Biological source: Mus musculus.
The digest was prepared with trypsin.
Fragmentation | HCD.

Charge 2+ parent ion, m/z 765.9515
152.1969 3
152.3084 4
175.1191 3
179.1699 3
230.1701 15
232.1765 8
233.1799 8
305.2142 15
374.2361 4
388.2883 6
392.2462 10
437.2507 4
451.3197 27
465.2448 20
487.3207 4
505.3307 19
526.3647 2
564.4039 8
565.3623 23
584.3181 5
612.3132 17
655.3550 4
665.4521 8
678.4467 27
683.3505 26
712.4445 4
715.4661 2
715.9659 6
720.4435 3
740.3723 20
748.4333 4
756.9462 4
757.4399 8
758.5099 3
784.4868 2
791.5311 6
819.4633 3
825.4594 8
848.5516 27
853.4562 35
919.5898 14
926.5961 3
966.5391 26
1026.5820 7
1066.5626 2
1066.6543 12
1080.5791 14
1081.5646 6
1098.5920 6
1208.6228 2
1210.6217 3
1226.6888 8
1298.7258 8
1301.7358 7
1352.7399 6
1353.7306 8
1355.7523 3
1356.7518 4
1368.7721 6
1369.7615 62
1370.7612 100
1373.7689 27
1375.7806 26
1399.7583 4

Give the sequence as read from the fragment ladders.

Converting the precursor at m/z 765.9515 (2+) to neutral mass gives 1529.888 Da.

y-ion series, C-terminus onward, starting at 19.018 (water plus a proton):
y1 451.3197: +432.3019 = K(+304.21)
y2 565.3623: +114.0426 = N
y3 678.4467: +113.0844 = L/I
y4 791.5311: +113.0844 = L/I
y5 848.5516: +57.0205 = G
y6 919.5898: +71.0382 = A
y7 1066.6543: +147.0645 = F
Last y -> MH+ (whole peptide): 464.24 = C(+57.02) with the terminal +304.21

We read the b series from the N-terminus, starting from a proton (1.007):
b1 465.2448: +464.2375 = C(+57.02) with the terminal +304.21
b2 612.3132: +147.0684 = F
b3 683.3505: +71.0373 = A
b4 740.3723: +57.0218 = G
b5 853.4562: +113.0839 = L/I
b6 966.5391: +113.0829 = L/I
b7 1080.5791: +114.0400 = N
Step from the last b ion to MH+ less water: 432.31 = K(+304.21)

The spectrum is assigned to [TMTpro]-C[Carbamidomethyl]FAGLLNK[TMTpro], calculated mass 1529.889 Da. These steps cannot tell L from I.

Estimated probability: 0.99
Fragment assignments: 305.2142 whole tag, 437.2507 a1, 451.3197 y1, 465.2448 b1, 565.3623 y2, 584.3181 a2, 612.3132 b2, 655.3550 a3, 678.4467 y3, 683.3505 b3, 740.3723 b4, 756.9462 prec-H2O 2+, 757.4399 prec-NH3 2+, 791.5311 y4, 825.4594 a5, 848.5516 y5, 853.4562 b5, 919.5898 y6, 966.5391 b6, 1066.6543 y7, 1080.5791 b7